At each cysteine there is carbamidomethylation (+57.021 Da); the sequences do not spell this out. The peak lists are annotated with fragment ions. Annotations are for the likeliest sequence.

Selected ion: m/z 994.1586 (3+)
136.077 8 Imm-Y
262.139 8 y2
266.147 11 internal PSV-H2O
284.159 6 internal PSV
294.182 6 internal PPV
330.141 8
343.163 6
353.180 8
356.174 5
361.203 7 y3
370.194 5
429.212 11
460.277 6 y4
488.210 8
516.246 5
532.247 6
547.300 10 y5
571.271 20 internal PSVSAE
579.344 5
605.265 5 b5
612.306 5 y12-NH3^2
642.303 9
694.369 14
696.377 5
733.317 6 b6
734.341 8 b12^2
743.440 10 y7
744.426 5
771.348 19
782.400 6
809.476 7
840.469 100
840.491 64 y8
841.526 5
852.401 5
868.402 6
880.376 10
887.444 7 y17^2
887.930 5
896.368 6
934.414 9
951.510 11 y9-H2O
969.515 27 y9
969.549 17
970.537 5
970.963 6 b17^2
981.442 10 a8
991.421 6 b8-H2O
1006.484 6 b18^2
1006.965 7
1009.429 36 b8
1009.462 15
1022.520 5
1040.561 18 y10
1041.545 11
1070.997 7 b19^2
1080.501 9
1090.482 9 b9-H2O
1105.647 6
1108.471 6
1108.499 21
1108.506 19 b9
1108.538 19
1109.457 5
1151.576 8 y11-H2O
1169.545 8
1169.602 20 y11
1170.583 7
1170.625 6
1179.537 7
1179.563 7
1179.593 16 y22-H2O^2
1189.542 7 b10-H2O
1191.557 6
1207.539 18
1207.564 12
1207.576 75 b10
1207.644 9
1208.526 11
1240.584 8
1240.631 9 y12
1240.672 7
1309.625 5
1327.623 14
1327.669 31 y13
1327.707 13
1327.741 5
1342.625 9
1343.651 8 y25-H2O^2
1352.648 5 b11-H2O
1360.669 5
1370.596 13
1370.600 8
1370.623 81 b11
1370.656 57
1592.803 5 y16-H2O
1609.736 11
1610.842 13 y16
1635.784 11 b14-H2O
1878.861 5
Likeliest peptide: EFGRDQFEVVYPSVSAEAEPPVSVVDK, 99%
Modified residues: none; Monoisotopic mass: 2979.4502 Da; Precursor error: +1.3 ppm; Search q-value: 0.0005; Observed mass: 2979.454 Da; Residues the ladder does not order: E1-D5, F7-E8, S13-V14, P21-V22, D26-K27

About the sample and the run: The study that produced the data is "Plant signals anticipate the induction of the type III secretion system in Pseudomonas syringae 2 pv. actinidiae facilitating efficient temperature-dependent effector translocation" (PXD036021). Sample origin: Pseudomonas syringae. Recorded for this sample: material: culture supernatant (secretome); medium: hrp-inducing minimal medium (HIM). Digestion enzyme: trypsin. The peptides were measured on TripleTOF 5600.